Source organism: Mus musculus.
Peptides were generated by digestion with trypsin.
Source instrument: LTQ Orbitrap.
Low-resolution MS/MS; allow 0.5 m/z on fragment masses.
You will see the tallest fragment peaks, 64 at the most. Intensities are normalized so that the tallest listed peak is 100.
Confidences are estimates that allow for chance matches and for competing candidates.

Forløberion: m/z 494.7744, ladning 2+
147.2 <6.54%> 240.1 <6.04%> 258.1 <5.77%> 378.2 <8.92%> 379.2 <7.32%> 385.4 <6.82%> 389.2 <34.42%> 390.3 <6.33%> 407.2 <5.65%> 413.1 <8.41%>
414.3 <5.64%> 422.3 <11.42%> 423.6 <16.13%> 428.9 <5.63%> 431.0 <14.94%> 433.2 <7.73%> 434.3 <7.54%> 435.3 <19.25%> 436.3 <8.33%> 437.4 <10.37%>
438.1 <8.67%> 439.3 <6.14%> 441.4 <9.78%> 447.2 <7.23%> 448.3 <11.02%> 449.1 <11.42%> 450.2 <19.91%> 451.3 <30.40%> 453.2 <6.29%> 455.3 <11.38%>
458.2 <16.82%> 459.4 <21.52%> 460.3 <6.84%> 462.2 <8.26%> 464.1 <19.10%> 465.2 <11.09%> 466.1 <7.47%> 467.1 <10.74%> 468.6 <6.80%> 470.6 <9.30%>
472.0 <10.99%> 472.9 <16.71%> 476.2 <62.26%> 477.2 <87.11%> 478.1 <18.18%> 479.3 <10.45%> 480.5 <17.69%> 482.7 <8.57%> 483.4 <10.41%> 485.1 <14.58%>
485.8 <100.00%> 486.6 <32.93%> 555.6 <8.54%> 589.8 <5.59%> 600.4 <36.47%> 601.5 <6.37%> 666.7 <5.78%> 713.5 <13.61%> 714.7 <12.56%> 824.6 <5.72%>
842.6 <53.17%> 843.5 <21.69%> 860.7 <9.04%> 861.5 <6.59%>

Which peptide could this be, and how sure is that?
GASLRDLEK (confidence 98%)

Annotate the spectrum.
  147.2 y1
  258.1 y2-H2O
  389.2 y3
  390.3 y3 iso1
  431.0 y7^2+
  485.8 prec-H2O^2+
  600.4 b6
  601.5 b6 iso1
  713.5 b7
  824.6 b8-H2O
  842.6 b8
  843.5 b8 iso1
  860.7 y7

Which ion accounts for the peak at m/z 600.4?
That peak, m/z 600.4, is b6: the first 6 residues (GASLRD), charge 1+.

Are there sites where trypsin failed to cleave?
1 left uncut: after R5.

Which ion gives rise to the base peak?
It is prec-H2O^2+ at m/z 485.8: the whole peptide after loss of water.

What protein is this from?
DnaJ homolog subfamily C member 18 (Dnajc18, Q9CZJ9), residues 288 to 296.